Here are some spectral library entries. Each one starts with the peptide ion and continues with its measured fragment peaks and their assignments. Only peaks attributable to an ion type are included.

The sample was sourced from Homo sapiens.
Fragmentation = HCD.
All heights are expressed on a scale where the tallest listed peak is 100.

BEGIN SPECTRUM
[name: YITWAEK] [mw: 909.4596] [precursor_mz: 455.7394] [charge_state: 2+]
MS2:
129.103	10 = y1-H2O
130.087	6 = y1-NH3
136.076	100 = immonium Y
147.114	11 = y1
159.092	4 = immonium W
197.129	2 = int(IT-H2O)
201.087	2 = int(AE)
215.140	2 = int(IT)
249.161	89 = a2
258.124	2 = int(WA)
258.147	11 = y2-H2O
260.141	10 = int(TW-CO)
276.157	13 = y2
277.156	10 = b2
288.135	17 = int(TW)
329.187	2 = y3-H2O
347.194	35 = y3
359.173	13 = int(TWA)
378.205	2 = b3
387.168	3 = int(WAE)
446.733	2 = p-H2O^2+
488.215	7 = int(TWAE)
533.274	15 = y4
616.309	3 = y5-H2O
634.322	95 = y5
729.399	4 = y6-H2O
747.406	17 = y6
END SPECTRUM
Confidence: secure, 99%

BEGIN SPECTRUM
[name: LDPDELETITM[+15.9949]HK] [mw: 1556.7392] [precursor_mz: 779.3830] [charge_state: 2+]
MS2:
110.072	18 = immonium H
129.103	49 = y1-H2O
130.087	16 = y1-NH3
147.113	12 = y1
201.125	12 = a2
229.119	11 = b2
266.162	15 = y2-H2O
284.174	34 = y2
324.122	10 = int(PDE-H2O)
342.130	100 = int(PDE)
358.165	14 = int(DEL)
431.207	10 = y3
455.217	53 = int(PDEL)
457.161	10 = int(DPDE)
468.259	13 = y4-CH4SO
532.259	52 = y4
570.242	17 = b5
633.325	31 = y11-CH4SO^2+
645.342	14 = y5
665.326	47 = y11^2+
682.395	39 = y6-CH4SO
746.386	53 = y6
811.435	37 = y7-CH4SO
857.420	18 = y7-H2O
858.410	43 = y7-NH3
875.434	65 = y7
988.523	29 = y8
1053.563	15 = y9-CH4SO
END SPECTRUM
Confidence: secure, 99%

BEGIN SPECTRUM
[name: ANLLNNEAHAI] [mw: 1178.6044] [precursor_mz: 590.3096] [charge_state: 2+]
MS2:
86.097	35 = immonium L/I
87.056	3 = immonium N
110.072	23 = immonium H
158.092	5 = a2
169.061	19 = b2-NH3
181.109	4 = int(AH-CO)
186.087	100 = b2
199.181	9 = int(LL-CO)
200.139	7 = int(NL-CO)
203.139	2 = y2
209.103	20 = int(AH)
227.175	3 = int(LL)
228.135	5 = int(NL)
229.093	4 = int(NN)
271.177	6 = a3
280.141	5 = int(AHA)
282.144	3 = b3-NH3
299.171	25 = b3
315.129	2 = int(NEA)
338.146	3 = int(EAH)
340.198	25 = y3
358.135	4 = int(NNE)
409.182	2 = int(EAHA)
411.235	7 = y4
429.174	4 = int(NNEA)
452.187	2 = int(NEAH)
522.272	2 = y5-H2O
540.281	3 = y5
581.796	2 = p-NH3^2+
654.322	4 = y6
750.351	6 = y7-H2O
751.343	6 = y7-NH3
768.363	13 = y7
881.447	9 = y8
994.530	2 = y9
END SPECTRUM
Confidence: secure, 99%

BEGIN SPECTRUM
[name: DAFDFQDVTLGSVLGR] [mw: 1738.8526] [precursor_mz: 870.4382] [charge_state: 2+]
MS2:
101.071	5 = immonium Q
120.081	100 = immonium F
159.077	9 = a2
175.119	19 = y1
187.072	29 = b2
232.139	5 = y2
235.106	7 = int(FD-CO)
263.102	19 = int(FD)
334.138	8 = b3
345.223	6 = y3
391.160	7 = int(DFQ)
444.300	9 = y4
449.166	25 = b4
531.327	7 = y5
588.343	42 = y6
701.431	15 = y7
802.476	64 = y8
901.547	31 = y9
1016.567	51 = y10
1127.598	7 = y11-NH3
1144.619	39 = y11
1291.699	22 = y12
1406.713	21 = y13
END SPECTRUM
Confidence: secure, 99%